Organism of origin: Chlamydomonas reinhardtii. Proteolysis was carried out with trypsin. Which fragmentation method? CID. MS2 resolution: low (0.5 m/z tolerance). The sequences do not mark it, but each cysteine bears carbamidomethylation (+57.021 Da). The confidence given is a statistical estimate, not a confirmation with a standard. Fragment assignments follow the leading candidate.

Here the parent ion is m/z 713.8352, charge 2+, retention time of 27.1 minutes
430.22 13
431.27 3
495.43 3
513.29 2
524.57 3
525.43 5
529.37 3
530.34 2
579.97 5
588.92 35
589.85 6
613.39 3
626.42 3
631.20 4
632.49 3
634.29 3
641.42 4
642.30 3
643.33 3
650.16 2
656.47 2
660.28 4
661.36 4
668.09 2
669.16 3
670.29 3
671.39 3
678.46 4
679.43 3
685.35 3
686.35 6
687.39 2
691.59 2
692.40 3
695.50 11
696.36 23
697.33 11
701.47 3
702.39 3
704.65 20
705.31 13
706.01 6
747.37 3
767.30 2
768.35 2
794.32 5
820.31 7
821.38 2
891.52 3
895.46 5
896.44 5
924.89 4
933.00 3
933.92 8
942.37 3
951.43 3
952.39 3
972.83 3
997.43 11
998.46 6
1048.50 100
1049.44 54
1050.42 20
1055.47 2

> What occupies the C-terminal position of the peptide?
Arginine, symbol R.

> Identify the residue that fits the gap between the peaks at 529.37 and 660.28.
For a gap of 130.91, the match is methionine (M), with residue mass 131.04.

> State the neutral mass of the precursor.
M = (m/z − 1.00728) × 2 = 1425.656 Da.

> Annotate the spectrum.
y4 (430.22), y5 (529.37), y6 (660.28), y7 (820.31), y8 (951.43), y9 (1048.50), y10^2+ (588.92), b6 (767.30), b8 (997.43), prec-H2O^2+ (704.65), y4 M+1 (431.27), y7 M+1 (821.38), b8 M+1 (998.46), y9 M+1 (1049.44)

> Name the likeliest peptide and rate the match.
SYKPMCMVPASR
Chance of being right: 99%

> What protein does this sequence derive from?
Putative copper assimilation accessory protein (CTR3, A8IAT7), residues 553 to 564.

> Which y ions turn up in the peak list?
y4, y5, y6, y7, y8, y9 and y10.

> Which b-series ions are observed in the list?
b6 and b8.